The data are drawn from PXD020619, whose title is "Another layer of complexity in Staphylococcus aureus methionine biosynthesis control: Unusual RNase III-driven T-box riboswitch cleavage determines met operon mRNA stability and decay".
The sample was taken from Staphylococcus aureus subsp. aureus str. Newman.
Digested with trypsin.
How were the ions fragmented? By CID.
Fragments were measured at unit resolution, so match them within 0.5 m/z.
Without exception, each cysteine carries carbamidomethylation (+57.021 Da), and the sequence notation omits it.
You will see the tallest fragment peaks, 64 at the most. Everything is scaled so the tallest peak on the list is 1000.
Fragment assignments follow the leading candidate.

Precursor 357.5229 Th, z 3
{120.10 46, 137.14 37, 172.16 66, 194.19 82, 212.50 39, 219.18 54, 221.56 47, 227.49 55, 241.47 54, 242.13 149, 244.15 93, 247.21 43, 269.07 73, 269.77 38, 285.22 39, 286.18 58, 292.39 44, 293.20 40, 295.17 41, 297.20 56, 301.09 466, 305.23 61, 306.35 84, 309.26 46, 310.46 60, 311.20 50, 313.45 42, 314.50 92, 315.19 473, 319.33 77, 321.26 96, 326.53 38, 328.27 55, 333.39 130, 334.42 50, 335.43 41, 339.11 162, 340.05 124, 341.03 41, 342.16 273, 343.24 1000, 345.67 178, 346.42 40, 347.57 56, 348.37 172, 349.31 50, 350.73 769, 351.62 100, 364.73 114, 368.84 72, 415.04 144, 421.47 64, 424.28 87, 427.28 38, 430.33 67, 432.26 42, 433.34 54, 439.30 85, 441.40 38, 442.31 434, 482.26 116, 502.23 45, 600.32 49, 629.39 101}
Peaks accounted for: 120.10: immonium F; 194.19: b2; 295.17: y5(2+); 305.23: b3-NH3; 306.35: b5-H2O(2+); 315.19: b5(2+); 343.24: y3; 364.73: b6(2+); 424.28: y4-H2O; 439.30: y7(2+); 442.31: y4; 482.26: b4; 629.39: b5
ID: GK[Label:13C(6)15N(2)]QCFVTGR[Label:13C(6)15N(4)]
P(correct): 0.95
Calculated monoisotopic mass: 1069.5458 Da
Share of listed intensity explained: 36%
Bond coverage: 4 of 8
Protein: Large ribosomal subunit protein bL28 (rpmB, A6QGC4)
Protein positions: 2-10
Protein's organism: Staphylococcus aureus
Neutral mass: 1069.547 Da